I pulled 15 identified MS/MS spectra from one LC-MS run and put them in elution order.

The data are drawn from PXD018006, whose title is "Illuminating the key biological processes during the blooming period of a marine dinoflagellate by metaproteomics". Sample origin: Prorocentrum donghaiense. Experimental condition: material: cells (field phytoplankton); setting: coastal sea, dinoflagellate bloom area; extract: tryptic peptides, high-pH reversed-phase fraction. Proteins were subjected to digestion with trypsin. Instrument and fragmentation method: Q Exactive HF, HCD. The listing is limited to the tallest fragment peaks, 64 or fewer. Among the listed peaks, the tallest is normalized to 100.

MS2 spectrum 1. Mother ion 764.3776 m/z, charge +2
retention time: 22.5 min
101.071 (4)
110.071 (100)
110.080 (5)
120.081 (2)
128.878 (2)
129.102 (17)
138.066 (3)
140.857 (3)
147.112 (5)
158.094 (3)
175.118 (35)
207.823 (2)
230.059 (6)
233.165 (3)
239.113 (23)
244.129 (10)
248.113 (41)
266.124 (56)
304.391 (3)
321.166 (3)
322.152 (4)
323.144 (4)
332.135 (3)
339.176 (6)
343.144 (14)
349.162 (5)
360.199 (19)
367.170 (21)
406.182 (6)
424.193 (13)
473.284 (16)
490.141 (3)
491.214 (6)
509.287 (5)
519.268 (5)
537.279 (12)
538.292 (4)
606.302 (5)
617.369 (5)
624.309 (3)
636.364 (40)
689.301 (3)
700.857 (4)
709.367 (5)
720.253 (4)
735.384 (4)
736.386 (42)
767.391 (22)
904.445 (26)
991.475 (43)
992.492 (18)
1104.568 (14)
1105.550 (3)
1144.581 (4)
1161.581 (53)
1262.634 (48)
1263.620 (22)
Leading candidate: GAHTGLSHMYLGQR
Confidence in the match: 99%
Modified residues: none
Precursor mass error: -0.4 ppm
Residues the ladder does not order: G1-H3, M9-Y10, G12-Q13
Peak assignments:
- 101.071: a2
- 110.071: imm H
- 158.094: y1-NH3
- 175.118: y1
- 239.113: internal HT
- 248.113: b3-H2O
- 266.124: b3
- 339.176: a4
- 349.162: b4-H2O
- 360.199: y3
- 367.170: b4
- 406.182: b5-H2O
- 424.193: b5
- 473.284: y4
- 519.268: b6-H2O
- 537.279: b6
- 606.302: b7-H2O
- 624.309: b7
- 767.391: y6
- 904.445: y7
- 991.475: y8
- 1104.568: y9
- 1161.581: y10
- 1262.634: y11

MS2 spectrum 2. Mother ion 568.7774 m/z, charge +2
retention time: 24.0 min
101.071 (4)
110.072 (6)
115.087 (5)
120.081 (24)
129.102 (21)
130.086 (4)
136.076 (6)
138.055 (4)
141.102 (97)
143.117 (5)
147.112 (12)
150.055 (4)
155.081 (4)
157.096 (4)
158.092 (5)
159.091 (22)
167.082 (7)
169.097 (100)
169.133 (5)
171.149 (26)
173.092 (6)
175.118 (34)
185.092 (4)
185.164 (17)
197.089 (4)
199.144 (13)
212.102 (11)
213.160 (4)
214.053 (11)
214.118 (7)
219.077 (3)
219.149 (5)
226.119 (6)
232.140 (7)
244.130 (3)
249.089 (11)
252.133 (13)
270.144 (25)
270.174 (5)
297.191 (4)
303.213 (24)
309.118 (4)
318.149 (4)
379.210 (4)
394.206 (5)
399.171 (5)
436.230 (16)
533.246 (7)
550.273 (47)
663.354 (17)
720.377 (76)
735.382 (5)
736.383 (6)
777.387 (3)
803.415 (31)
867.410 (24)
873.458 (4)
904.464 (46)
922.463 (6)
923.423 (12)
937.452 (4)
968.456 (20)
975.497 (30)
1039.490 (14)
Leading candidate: PATM[Oxidation]GINGFGR
Confidence in the match: 99%
Modified residues: oxidation on M4
Precursor mass error: -3.7 ppm
Residues the ladder does not order: none
Peak assignments:
- 120.081: imm F
- 141.102: a2
- 155.081: internal AT-H2O
- 158.092: y1-NH3
- 169.097: b2
- 173.092: internal AT
- 175.118: y1
- 232.140: y2
- 249.089: internal TM[Oxidation]
- 252.133: b3-H2O
- 270.144: b3
- 318.149: internal M[Oxidation]GI
- 379.210: y3
- 399.171: b4-H2O
- 436.230: y4
- 533.246: y5-NH3
- 550.273: y5
- 663.354: y6
- 720.377: y7
- 803.415: y8-CH4SO
- 867.410: y8
- 904.464: y9-CH4SO
- 968.456: y9
- 975.497: y10-CH4SO
- 1039.490: y10

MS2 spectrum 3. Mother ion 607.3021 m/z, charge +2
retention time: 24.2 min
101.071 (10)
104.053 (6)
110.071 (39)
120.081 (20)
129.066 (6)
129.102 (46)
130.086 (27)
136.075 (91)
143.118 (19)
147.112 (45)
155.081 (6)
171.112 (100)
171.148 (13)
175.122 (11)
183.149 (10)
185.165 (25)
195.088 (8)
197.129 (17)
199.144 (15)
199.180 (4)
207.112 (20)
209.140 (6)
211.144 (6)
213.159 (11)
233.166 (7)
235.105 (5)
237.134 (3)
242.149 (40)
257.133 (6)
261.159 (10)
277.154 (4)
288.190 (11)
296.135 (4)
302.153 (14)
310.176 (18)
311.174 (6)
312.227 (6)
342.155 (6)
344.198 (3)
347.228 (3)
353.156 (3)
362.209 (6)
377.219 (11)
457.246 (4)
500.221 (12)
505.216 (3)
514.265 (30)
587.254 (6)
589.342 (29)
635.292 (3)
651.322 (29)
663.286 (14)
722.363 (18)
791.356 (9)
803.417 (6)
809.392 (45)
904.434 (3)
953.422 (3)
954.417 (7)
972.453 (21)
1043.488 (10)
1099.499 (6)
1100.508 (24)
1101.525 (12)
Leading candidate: LGAYSAHGFYK
Confidence in the match: 99%
Modified residues: none
Precursor mass error: -2.6 ppm
Residues the ladder does not order: none
Peak assignments:
- 101.071: internal GA-CO
- 110.071: imm H
- 120.081: imm F
- 129.066: internal GA
- 129.102: y1-H2O
- 130.086: y1-NH3
- 136.075: imm Y
- 143.118: a2
- 147.112: y1
- 171.112: b2
- 195.088: internal HG
- 207.112: internal AY-CO
- 235.105: internal AY
- 242.149: b3
- 296.135: internal SAH
- 310.176: y2
- 342.155: internal HGF
- 353.156: internal SAHG
- 457.246: y3
- 505.216: internal HGFY
- 514.265: y4
- 651.322: y5
- 722.363: y6
- 809.392: y7
- 904.434: b9
- 972.453: y8
- 1043.488: y9
- 1100.508: y10

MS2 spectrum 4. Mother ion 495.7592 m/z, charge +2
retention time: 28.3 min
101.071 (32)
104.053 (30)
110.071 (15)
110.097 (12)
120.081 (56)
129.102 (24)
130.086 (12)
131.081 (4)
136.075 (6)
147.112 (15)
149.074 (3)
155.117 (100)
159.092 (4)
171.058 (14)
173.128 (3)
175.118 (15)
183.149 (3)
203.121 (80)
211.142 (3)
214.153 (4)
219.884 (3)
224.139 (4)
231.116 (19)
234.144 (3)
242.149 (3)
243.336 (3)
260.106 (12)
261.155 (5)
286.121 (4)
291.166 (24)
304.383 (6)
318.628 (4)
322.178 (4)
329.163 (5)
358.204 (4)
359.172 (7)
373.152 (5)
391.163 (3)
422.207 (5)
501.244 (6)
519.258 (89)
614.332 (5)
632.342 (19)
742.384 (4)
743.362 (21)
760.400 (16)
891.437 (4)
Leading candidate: VMQLPMGSK
Confidence in the match: 99%
Modified residues: none
Precursor mass error: +0.0 ppm
Residues the ladder does not order: none
Peak assignments:
- 101.071: imm Q
- 104.053: imm M
- 129.102: y1-H2O
- 130.086: y1-NH3
- 147.112: y1
- 183.149: internal LP-CO
- 203.121: a2
- 211.142: internal LP
- 214.153: internal QL-CO
- 231.116: b2
- 234.144: y2
- 242.149: internal QL
- 260.106: internal MQ
- 286.121: internal PMG
- 291.166: y3
- 359.172: b3
- 373.152: internal PMGS
- 422.207: y4
- 501.244: y5-H2O
- 519.258: y5
- 614.332: y6-H2O
- 632.342: y6
- 742.384: y7-H2O
- 760.400: y7
- 891.437: y8

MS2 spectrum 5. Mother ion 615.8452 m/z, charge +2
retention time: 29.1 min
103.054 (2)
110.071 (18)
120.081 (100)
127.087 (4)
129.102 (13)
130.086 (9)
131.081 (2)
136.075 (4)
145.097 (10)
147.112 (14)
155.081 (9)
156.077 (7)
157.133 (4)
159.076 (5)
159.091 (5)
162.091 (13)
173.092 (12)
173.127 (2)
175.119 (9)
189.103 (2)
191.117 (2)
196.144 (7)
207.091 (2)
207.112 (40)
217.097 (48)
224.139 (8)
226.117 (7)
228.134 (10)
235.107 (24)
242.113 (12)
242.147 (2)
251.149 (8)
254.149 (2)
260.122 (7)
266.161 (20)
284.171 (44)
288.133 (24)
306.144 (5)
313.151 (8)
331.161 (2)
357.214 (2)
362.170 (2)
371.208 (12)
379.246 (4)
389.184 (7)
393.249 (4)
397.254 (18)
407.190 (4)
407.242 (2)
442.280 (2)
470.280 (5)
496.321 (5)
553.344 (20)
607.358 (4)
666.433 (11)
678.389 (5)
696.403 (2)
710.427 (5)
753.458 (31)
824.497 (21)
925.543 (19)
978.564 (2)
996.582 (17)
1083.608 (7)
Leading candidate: FSATASLGVIHK
Confidence in the match: 99%
Modified residues: none
Precursor mass error: -0.8 ppm
Residues the ladder does not order: none
Peak assignments:
- 110.071: imm H
- 120.081: imm F
- 129.102: y1-H2O
- 130.086: y1-NH3
- 131.081: internal SA-CO
- 145.097: internal AT-CO
- 147.112: y1
- 155.081: internal AT-H2O
- 159.076: internal SA
- 173.092: internal AT
- 207.112: a2
- 217.097: b2-H2O
- 235.107: b2
- 242.113: internal SAT-H2O
- 251.149: internal IH
- 260.122: internal SAT
- 266.161: y2-H2O
- 284.171: y2
- 288.133: b3-H2O
- 306.144: b3
- 331.161: internal SATA
- 357.214: internal SLGV
- 379.246: y3-H2O
- 389.184: b4-H2O
- 397.254: y3
- 407.190: b4
- 407.242: internal GVIH
- 496.321: y4
- 553.344: y5
- 666.433: y6
- 753.458: y7
- 824.497: y8
- 925.543: y9
- 978.564: y10-H2O
- 996.582: y10
- 1083.608: y11

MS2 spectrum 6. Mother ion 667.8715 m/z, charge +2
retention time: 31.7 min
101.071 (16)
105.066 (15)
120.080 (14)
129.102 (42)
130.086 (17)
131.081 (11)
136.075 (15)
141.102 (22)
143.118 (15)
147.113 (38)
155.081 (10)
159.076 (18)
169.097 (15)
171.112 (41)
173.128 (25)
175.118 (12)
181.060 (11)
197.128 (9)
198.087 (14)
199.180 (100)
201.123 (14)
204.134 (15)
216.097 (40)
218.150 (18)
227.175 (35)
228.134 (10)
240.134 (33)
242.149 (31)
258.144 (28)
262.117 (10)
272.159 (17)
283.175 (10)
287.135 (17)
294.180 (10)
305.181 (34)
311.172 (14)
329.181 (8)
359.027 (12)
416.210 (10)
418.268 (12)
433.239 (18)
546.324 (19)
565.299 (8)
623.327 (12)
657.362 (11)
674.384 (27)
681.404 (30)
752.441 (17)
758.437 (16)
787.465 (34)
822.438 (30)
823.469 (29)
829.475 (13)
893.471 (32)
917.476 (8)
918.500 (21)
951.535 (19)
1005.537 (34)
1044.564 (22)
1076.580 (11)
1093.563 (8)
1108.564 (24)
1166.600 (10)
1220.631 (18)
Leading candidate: LISQAGSLM[Oxidation]SLAK
Confidence in the match: 99%
Modified residues: oxidation on M9
Precursor mass error: +0.7 ppm
Residues the ladder does not order: S3-Q4, G6-S7, S10-L11
Peak assignments:
- 101.071: imm Q
- 129.102: y1-H2O
- 130.086: y1-NH3
- 147.113: y1
- 198.087: internal AGS-H2O
- 199.180: a2
- 201.123: y2-NH3
- 216.097: internal AGS
- 218.150: y2
- 227.175: b2
- 240.134: internal GSL-H2O
- 258.144: internal GSL
- 272.159: internal SLA
- 287.135: internal SQA
- 311.172: internal ISQ-H2O
- 329.181: internal ISQ
- 418.268: y4
- 565.299: y5
- 657.362: b7
- 758.437: y8-CH4SO
- 822.438: y8
- 829.475: y9-CH4SO
- 893.471: y9
- 917.476: b9
- 1044.564: y11-CH4SO
- 1108.564: y11

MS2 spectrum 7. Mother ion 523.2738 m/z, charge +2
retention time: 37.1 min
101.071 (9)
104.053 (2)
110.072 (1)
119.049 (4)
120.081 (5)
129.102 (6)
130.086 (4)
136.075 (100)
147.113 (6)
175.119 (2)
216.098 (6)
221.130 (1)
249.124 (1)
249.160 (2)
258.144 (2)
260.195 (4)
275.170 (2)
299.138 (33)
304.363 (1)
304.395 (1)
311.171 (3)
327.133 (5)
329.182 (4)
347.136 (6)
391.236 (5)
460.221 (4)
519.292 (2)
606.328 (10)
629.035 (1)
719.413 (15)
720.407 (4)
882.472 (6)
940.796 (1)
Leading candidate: YYISQMLK
Confidence in the match: 99%
Modified residues: none
Precursor mass error: +1.6 ppm
Residues the ladder does not order: none
Peak assignments:
- 101.071: imm Q
- 104.053: imm M
- 129.102: y1-H2O
- 130.086: y1-NH3
- 136.075: imm Y
- 147.113: y1
- 216.098: internal SQ
- 260.195: y2
- 299.138: a2
- 311.171: internal ISQ-H2O
- 327.133: b2
- 329.182: internal ISQ
- 347.136: internal SQM
- 391.236: y3
- 460.221: internal ISQM
- 519.292: y4
- 606.328: y5
- 719.413: y6
- 882.472: y7

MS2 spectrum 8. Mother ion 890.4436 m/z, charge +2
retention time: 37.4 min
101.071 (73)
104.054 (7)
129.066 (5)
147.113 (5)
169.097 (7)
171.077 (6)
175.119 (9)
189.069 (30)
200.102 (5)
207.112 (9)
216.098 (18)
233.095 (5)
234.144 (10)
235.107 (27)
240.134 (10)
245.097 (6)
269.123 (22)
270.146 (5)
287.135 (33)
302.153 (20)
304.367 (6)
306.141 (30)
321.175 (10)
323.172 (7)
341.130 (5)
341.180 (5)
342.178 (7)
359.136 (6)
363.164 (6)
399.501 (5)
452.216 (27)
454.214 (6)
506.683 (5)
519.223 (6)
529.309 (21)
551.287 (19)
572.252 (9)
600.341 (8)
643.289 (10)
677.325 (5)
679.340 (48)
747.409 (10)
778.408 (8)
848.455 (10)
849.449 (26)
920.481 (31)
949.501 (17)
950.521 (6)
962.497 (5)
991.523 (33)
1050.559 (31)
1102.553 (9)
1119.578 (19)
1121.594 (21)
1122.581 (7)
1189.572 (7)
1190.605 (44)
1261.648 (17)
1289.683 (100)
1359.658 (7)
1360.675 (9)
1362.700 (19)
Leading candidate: ASQMTAAQAAAVGAVMSSK
Confidence in the match: 99%
Modified residues: none
Precursor mass error: +4.0 ppm
Residues the ladder does not order: A1-Q3, G13-A14
Peak assignments:
- 101.071: imm Q
- 104.054: imm M
- 129.066: internal GA
- 147.113: y1
- 200.102: internal AQ
- 216.098: internal SQ
- 233.095: internal MT
- 234.144: y2
- 269.123: b3-H2O
- 287.135: b3
- 302.153: internal AVM
- 321.175: y3
- 342.178: internal AAQA
- 452.216: y4
- 519.223: b5
- 551.287: y5
- 572.252: b6-H2O
- 643.289: b7-H2O
- 679.340: y7
- 778.408: y8
- 849.449: y9
- 920.481: y10
- 991.523: y11
- 1102.553: y12-NH3
- 1119.578: y12
- 1190.605: y13
- 1261.648: y14
- 1362.700: y15

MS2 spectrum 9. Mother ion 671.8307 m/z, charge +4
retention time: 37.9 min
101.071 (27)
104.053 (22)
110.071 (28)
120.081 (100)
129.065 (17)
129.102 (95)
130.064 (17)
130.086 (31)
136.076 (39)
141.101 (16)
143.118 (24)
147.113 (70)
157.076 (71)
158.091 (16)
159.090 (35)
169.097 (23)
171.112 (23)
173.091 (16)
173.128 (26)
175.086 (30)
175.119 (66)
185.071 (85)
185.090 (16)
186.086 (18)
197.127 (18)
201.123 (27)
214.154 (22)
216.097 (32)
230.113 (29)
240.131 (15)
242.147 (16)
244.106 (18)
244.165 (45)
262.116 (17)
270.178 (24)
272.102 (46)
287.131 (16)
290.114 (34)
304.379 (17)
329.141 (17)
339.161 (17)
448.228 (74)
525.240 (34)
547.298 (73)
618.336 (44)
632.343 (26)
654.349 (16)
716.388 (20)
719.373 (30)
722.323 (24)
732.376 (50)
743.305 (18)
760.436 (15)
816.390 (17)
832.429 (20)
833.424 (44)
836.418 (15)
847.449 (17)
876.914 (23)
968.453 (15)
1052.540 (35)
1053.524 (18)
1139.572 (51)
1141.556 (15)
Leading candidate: TQSHAMSVEQMRPPTAVTNAVSWR
Confidence in the match: 90%
Modified residues: none
Precursor mass error: -0.8 ppm
Residues the ladder does not order: T1-Q2, S3-A5, M6-S7, V8-A16, S22-W23
Peak assignments:
- 101.071: imm Q
- 104.053: imm M
- 110.071: imm H
- 158.091: y1-NH3
- 159.090: imm W
- 175.119: y1
- 230.113: b2
- 290.114: internal AMS
- 448.228: y3
- 525.240: b5
- 547.298: y4
- 618.336: y5
- 732.376: y6
- 743.305: b7
- 833.424: y7
- 876.914: b16 2+
- 968.453: b18-NH3 2+

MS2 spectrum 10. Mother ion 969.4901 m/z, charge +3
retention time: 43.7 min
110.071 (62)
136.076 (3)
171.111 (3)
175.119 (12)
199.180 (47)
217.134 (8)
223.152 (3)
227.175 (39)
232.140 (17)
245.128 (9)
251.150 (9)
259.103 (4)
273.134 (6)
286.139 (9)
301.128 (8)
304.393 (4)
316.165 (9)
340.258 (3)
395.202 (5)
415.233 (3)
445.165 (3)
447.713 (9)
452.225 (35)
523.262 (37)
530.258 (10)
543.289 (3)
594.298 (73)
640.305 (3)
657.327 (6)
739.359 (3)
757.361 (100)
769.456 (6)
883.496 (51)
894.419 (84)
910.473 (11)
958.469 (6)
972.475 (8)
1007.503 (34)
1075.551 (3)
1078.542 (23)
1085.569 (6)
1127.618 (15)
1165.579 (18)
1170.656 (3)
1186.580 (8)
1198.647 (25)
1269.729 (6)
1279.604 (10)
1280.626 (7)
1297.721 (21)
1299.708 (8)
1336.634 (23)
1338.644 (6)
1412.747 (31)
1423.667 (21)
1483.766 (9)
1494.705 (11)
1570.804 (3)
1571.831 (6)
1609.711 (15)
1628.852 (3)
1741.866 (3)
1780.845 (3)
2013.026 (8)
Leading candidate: LLLDSRANPFAVDASGNSALHYAAGYGR
Confidence in the match: 99%
Modified residues: none
Precursor mass error: +0.5 ppm
Residues the ladder does not order: D4-A7, P9-F10
Peak assignments:
- 110.071: imm H
- 136.076: imm Y
- 171.111: internal AV
- 175.119: y1
- 199.180: a2
- 217.134: internal PF-CO
- 223.152: internal LH-CO
- 227.175: b2
- 232.140: y2
- 245.128: internal PF
- 251.150: internal LH
- 259.103: internal SGN
- 273.134: internal HY-CO
- 286.139: internal AVD
- 301.128: internal HY
- 316.165: internal PFA
- 340.258: b3
- 395.202: y3
- 415.233: internal PFAV
- 447.713: y8 2+
- 452.225: y4
- 523.262: y5
- 530.258: internal PFAVD
- 594.298: y6
- 640.305: y12 2+
- 757.361: y7
- 769.456: b7
- 883.496: b8
- 894.419: y8
- 1007.503: y9
- 1075.551: b21 2+
- 1078.542: y10
- 1127.618: b10
- 1165.579: y11
- 1170.656: a11
- 1198.647: b11
- 1269.729: a12
- 1279.604: y12
- 1297.721: b12
- 1336.634: y13
- 1412.747: b13
- 1423.667: y14
- 1494.705: y15
- 1570.804: b15
- 1741.866: b17
- 2013.026: b20

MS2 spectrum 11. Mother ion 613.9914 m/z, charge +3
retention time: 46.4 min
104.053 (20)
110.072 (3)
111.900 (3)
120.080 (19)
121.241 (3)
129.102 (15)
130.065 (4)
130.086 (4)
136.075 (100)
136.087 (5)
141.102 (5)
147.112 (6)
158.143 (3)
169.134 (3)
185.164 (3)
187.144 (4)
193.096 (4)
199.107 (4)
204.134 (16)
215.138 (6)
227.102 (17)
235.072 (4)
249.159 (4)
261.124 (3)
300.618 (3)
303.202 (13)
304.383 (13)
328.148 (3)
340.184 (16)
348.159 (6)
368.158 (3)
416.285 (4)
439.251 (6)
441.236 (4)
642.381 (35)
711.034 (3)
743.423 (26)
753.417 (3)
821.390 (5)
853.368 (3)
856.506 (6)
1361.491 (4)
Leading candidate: ISM[Oxidation]LATMGYITPELVGK
Confidence in the match: 90%
Could also be: ISMLATM[Oxidation]GYITPELVGK 5%
The doubt is over which residue is modified.
Modified residues: oxidation on M3
Precursor mass error: +0.1 ppm
Residues the ladder does not order: I1-M3, L4-G8, P12-E13
Peak assignments, assuming the first:
- 104.053: imm M
- 129.102: y1-H2O
- 130.086: y1-NH3
- 136.075: imm Y
- 147.112: y1
- 187.144: internal IT-CO
- 199.107: internal TP
- 204.134: y2
- 215.138: internal IT
- 227.102: internal PE
- 235.072: internal SM[Oxidation]
- 261.124: internal M[Oxidation]L
- 303.202: y3
- 328.148: internal TPE
- 340.184: internal PEL
- 348.159: b3
- 416.285: y4
- 439.251: internal PELV
- 441.236: internal ITPE
- 642.381: y6
- 743.423: y7
- 821.390: b8
- 856.506: y8

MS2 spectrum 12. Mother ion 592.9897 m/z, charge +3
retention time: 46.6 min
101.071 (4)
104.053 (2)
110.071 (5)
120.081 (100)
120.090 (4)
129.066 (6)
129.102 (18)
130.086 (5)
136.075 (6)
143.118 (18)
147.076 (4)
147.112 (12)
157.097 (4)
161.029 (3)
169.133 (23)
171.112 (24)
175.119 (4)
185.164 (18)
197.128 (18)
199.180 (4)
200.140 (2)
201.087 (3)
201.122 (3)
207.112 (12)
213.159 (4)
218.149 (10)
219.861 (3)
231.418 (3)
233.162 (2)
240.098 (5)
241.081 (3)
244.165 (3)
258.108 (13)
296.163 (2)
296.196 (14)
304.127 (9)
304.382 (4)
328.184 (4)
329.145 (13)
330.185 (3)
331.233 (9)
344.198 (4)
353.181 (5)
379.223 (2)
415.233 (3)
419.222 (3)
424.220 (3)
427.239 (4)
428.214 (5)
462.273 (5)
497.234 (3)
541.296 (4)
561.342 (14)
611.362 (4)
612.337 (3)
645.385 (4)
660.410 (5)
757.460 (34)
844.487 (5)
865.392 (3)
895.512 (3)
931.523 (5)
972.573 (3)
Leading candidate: VAEQIASFSSPVVMLAK
Confidence in the match: 99%
Modified residues: none
Precursor mass error: -1.1 ppm
Residues the ladder does not order: V1-A2, E3-Q4, S7-F8
Peak assignments:
- 101.071: imm Q
- 104.053: imm M
- 120.081: imm F
- 129.102: y1-H2O
- 130.086: y1-NH3
- 143.118: a2
- 147.112: y1
- 169.133: internal PV-CO
- 171.112: b2
- 197.128: internal PV
- 200.140: y2-H2O
- 201.087: internal AE
- 201.122: y2-NH3
- 218.149: y2
- 240.098: internal EQ-H2O
- 258.108: internal EQ
- 296.196: internal PVV
- 329.145: internal AEQ
- 330.185: internal VVM
- 331.233: y3
- 344.198: internal VML
- 415.233: internal VMLA
- 427.239: internal PVVM
- 428.214: b4
- 462.273: y4
- 541.296: b5
- 561.342: y5
- 612.337: b6
- 660.410: y6
- 757.460: y7
- 844.487: y8
- 931.523: y9

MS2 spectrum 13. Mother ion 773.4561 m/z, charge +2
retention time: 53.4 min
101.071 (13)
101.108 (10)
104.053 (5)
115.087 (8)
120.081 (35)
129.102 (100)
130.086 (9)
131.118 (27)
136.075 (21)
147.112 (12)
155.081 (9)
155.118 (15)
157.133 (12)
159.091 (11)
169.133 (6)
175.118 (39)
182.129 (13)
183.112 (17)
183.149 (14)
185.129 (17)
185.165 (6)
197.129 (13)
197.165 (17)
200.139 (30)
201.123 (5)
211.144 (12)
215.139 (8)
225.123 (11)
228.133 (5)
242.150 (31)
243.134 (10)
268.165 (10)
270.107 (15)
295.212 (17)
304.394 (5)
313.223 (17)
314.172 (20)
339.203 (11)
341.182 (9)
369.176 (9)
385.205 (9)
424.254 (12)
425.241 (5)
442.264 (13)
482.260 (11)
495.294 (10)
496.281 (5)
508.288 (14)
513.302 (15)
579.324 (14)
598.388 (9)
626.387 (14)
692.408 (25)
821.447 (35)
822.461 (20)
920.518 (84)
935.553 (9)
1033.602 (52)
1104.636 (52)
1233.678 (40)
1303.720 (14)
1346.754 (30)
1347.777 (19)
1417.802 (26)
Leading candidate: KALEAIVELASFVR
Confidence in the match: 99%
Modified residues: none
Precursor mass error: +3.2 ppm
Residues the ladder does not order: S11-V13
Peak assignments:
- 101.108: a1
- 120.081: imm F
- 157.133: internal AL-CO
- 175.118: y1
- 182.129: b2-H2O
- 183.112: b2-NH3
- 185.129: internal AL
- 200.139: b2
- 215.139: internal LE-CO
- 225.123: internal LE-H2O
- 243.134: internal LE
- 295.212: b3-H2O
- 313.223: b3
- 314.172: internal ALE
- 385.205: internal ALEA
- 424.254: b4-H2O
- 425.241: b4-NH3
- 442.264: b4
- 495.294: b5-H2O
- 496.281: b5-NH3
- 508.288: y4
- 513.302: b5
- 579.324: y5
- 598.388: a6
- 626.387: b6
- 692.408: y6
- 821.447: y7
- 920.518: y8
- 1033.602: y9
- 1104.636: y10
- 1233.678: y11
- 1346.754: y12
- 1417.802: y13

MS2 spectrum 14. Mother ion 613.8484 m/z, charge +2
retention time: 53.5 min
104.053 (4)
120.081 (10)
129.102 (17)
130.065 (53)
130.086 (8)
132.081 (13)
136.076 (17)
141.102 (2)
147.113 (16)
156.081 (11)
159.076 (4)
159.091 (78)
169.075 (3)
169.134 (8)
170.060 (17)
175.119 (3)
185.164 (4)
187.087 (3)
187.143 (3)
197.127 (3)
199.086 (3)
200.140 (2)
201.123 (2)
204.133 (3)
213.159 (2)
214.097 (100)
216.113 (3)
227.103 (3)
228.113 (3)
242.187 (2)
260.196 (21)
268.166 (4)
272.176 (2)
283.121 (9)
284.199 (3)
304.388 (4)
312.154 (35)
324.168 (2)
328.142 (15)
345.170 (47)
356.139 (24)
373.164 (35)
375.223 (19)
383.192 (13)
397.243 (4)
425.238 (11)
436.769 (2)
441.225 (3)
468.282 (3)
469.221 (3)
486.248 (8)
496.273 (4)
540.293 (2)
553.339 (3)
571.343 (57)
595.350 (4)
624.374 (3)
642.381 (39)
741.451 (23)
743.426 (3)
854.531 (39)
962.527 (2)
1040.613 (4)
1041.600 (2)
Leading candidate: WWLVAPVDLK
Confidence in the match: 99%
Modified residues: none
Precursor mass error: -3.0 ppm
Residues the ladder does not order: P6-V7
Peak assignments:
- 129.102: y1-H2O
- 130.086: y1-NH3
- 147.113: y1
- 159.091: imm W
- 169.134: internal PV-CO
- 185.164: internal LV-CO
- 197.127: internal PV
- 213.159: internal LV
- 242.187: y2-H2O
- 260.196: y2
- 268.166: internal VAP
- 312.154: internal PVD
- 345.170: a2
- 373.164: b2
- 375.223: y3
- 383.192: internal APVD
- 425.238: internal PVDL
- 486.248: b3
- 571.343: y5
- 624.374: y6-H2O
- 642.381: y6
- 741.451: y7
- 854.531: y8
- 1040.613: y9

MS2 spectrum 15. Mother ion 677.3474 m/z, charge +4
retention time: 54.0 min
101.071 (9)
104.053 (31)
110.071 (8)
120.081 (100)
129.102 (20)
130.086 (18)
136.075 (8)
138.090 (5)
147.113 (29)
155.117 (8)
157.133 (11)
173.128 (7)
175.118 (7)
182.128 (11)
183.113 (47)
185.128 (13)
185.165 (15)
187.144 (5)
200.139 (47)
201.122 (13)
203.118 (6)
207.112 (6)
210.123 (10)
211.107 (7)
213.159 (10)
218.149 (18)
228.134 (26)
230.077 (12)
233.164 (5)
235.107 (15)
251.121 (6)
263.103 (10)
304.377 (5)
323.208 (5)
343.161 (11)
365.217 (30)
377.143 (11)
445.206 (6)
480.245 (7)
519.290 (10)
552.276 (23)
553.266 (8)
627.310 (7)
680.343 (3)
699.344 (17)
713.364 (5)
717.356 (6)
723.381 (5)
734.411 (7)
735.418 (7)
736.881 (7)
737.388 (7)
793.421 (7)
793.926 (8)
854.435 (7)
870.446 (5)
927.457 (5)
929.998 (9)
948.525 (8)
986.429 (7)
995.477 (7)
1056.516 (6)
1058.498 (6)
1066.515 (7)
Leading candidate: QVLNDFMSSVLLHRPDQVFDFAK
Confidence in the match: 99%
Modified residues: none
Precursor mass error: -1.1 ppm
Residues the ladder does not order: Q1-V2, L3-F6, S8-V10, H13-R14, P15-D16, Q17-V18
Peak assignments:
- 101.071: a1
- 104.053: imm M
- 110.071: imm H
- 120.081: imm F
- 129.102: y1-H2O
- 130.086: y1-NH3
- 147.113: y1
- 183.113: y3 2+
- 185.165: internal VL-CO
- 200.139: a2
- 201.122: y2-NH3
- 210.123: b2-H2O
- 211.107: b2-NH3
- 213.159: internal VL
- 218.149: y2
- 228.134: b2
- 230.077: internal ND
- 235.107: internal DF-CO
- 263.103: internal DF
- 323.208: b3-H2O
- 343.161: internal LND
- 365.217: y3
- 377.143: internal NDF
- 480.245: y4
- 552.276: b5-H2O
- 553.266: b5-NH3
- 627.310: y5
- 680.343: y11 2+
- 699.344: b6-H2O
- 717.356: b6
- 736.881: y12 2+
- 737.388: y12 2+ 13C
- 793.421: y13 2+
- 793.926: y13 2+ 13C
- 854.435: y7
- 929.998: y16 2+
- 1066.515: y9